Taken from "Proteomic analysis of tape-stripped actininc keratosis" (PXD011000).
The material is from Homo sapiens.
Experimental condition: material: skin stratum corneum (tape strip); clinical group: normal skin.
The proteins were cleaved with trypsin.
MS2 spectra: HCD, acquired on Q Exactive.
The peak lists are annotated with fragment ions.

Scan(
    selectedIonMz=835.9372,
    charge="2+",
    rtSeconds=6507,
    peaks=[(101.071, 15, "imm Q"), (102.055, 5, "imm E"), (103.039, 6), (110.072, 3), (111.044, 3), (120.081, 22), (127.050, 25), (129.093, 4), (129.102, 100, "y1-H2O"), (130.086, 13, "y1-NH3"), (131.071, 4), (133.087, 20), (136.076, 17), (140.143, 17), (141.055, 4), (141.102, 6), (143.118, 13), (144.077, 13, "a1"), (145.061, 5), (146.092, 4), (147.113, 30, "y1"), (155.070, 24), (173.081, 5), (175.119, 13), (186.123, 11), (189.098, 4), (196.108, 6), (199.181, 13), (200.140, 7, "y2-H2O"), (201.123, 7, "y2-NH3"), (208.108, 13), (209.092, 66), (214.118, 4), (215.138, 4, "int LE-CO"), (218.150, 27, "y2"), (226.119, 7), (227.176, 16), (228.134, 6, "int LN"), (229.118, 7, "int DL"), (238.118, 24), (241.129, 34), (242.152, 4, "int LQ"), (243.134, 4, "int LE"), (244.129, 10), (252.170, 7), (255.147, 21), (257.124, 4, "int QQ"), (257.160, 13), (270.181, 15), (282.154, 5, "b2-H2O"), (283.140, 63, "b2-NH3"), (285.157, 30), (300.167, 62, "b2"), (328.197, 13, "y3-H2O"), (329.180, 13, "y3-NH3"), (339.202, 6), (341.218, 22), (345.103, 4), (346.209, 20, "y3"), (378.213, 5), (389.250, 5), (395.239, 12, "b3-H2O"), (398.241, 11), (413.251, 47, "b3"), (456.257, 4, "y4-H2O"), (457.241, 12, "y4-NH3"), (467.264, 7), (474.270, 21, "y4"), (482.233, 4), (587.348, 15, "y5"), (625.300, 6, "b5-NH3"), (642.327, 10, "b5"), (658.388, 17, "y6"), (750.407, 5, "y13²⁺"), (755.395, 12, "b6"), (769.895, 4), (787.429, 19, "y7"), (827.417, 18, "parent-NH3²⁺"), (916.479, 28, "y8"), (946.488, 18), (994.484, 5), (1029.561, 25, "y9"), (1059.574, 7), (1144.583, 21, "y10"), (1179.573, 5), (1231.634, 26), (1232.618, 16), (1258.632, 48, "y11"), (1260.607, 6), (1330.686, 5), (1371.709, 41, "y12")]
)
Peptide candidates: {"[+57.0215]-NKLNDLEEALQQAK": 0.90}
Monoisotopic mass: 1669.8635 Da; Backbone bonds with an ion: 13 of 13; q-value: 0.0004; Protein: Keratin, type II cytoskeletal 2 epidermal (KRT2, P35908); Protein positions: 440-453; Observed mass: 1669.860 Da; Stretches of unproven order: none